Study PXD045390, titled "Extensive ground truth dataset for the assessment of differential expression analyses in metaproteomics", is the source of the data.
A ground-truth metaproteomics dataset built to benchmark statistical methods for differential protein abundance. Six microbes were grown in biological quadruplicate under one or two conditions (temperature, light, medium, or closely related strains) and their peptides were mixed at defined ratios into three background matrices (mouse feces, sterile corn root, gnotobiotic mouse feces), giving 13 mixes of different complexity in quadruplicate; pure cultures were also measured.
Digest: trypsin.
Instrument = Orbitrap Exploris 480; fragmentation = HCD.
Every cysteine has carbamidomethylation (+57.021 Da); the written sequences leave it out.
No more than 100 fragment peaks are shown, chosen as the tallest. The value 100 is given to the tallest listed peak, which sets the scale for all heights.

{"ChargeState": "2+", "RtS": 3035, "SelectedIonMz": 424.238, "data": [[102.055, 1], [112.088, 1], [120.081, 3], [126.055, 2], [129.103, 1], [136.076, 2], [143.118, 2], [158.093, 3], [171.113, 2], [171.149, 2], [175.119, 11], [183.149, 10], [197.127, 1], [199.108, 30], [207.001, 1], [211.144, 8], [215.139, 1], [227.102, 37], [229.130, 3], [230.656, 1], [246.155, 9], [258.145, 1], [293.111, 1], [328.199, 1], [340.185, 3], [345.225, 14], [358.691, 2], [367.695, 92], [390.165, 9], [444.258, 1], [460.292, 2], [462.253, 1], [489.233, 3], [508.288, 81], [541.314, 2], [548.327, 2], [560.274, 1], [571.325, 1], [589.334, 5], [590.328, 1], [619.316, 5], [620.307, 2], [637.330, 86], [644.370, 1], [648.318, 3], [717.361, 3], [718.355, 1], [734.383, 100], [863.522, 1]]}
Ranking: {"IPEYVAR": "99%"}
Modifications: none; Elemental formula: C39H62N10O11; Calculated mass: 846.4600 Da; Explained intensity: 94%; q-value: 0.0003; Observed mass: 846.461 Da; Stretches of unproven order: none
Peak identities: E immonium at 102.055, R-NH3 immonium at 112.088, Y immonium at 136.076, int VA-CO at 143.118, y1-NH3 at 158.093, int VA at 171.113, y1 at 175.119, a2 at 183.149, int PE-CO at 199.108, b2 at 211.144, int PE at 227.102, y2-NH3 at 229.130, y2 at 246.155, int EY at 293.111, y3-NH3 at 328.199, b3 at 340.185, y3 at 345.225, y6-H2O(2+) at 358.691, y6(2+) at 367.695, int PEY at 390.165, int PEYV at 489.233, y4 at 508.288, int PEYVA at 560.274, y5-H2O at 619.316, y5-NH3 at 620.307, y5 at 637.330, y6-NH3 at 717.361, y6 at 734.383